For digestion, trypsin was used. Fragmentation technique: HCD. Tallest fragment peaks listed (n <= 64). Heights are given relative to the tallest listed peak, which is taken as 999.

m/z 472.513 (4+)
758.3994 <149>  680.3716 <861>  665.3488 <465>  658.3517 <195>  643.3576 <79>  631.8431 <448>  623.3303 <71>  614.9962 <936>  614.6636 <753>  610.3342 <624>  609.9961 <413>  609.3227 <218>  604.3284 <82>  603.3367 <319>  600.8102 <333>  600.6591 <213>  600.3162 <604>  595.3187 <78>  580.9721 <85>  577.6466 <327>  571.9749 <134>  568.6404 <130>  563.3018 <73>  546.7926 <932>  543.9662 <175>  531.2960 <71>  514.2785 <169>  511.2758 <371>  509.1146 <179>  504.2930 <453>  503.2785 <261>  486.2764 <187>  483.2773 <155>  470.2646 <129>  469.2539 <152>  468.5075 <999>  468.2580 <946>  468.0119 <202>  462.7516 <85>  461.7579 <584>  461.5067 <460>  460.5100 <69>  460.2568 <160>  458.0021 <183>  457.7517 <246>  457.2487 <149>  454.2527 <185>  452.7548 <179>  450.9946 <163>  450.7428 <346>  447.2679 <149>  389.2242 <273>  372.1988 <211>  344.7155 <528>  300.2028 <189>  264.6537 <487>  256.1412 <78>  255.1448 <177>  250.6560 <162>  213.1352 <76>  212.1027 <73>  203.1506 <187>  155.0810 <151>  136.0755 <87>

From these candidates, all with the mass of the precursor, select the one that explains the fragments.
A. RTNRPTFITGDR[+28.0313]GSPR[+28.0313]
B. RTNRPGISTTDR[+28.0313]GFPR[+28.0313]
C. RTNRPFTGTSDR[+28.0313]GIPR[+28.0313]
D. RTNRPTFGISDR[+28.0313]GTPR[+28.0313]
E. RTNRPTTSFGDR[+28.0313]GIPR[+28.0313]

B.

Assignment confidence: 90%
Fragment ions:
internal PG	155.08
y1+	203.15
b4-NH3++	256.14
b4++	264.65
y2+	300.20
y5++	344.72
b3+	372.20
b7-H2O++	389.22
y3+	447.27
y7++	452.75
p-H2O++++	468.01
p-NH3++++	468.26
p-NH3++++ iso1	468.51
internal TNRP	469.25
y8++	503.28
y4+	504.29
b4-NH3+	511.28
y14+++	543.97
y9++	546.79
y15+++	577.65
b11++	600.32
y10++	603.34
y11-NH3++	623.33
y11++	631.84
b6-NH3+	665.35
y12++	680.37